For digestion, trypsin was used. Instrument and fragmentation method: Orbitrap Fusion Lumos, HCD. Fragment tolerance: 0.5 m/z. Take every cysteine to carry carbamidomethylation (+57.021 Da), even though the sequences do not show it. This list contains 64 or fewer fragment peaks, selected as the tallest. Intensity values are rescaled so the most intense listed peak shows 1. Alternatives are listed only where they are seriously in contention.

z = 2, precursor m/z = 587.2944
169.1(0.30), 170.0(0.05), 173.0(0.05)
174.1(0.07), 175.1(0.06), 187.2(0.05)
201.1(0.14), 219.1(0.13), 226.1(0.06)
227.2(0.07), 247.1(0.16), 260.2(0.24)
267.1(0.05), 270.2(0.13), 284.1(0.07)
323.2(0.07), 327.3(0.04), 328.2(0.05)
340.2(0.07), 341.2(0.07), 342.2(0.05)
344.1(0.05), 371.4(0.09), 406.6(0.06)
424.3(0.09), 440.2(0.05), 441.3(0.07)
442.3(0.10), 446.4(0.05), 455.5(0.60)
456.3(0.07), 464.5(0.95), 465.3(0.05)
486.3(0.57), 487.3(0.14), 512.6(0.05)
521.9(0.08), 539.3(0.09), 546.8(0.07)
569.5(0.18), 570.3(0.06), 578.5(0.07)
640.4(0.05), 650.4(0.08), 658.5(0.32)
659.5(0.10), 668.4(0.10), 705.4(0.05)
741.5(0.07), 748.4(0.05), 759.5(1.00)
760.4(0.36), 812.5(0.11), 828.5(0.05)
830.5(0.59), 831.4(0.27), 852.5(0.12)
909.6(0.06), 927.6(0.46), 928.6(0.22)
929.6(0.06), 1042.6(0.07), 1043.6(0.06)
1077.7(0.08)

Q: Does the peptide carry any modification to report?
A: Nope.

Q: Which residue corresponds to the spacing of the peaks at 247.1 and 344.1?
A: That is a gap of 97.0, so it matches proline (P) (residue mass 97.1).

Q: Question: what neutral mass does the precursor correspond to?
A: 1172.574 Da [(m/z − 1.00728) × 2].

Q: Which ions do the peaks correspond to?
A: 260.2 y2 +LK, 486.3 y4 +PE, 658.5 y6 +AT, 759.5 y7 +T, 830.5 y8 +A, 927.6 y9 +P, 464.5 y9²⁺, 1042.6 y10 +D, 521.9 y10²⁺, 247.1 b2 +MD, 344.1 b3 +P, 640.4 y6-H2O, 741.5 y7-H2O, 812.5 y8-H2O, 909.6 y9-H2O, 455.5 y9-H2O²⁺, 219.1 a2, 371.4 y7-H2O²⁺ or y3-H2O, 578.5 precursor-H2O²⁺, 487.3 y4+i, 659.5 y6+i, 760.4 y7+i, 831.4 y8+i, 928.6 y9+i

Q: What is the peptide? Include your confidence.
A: MDPATATPELK (0.99)

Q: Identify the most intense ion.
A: What appears at m/z 759.5 is y7, namely the last 7 residues (TATPELK), charge 1+.

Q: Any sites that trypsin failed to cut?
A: Missed sites: 0.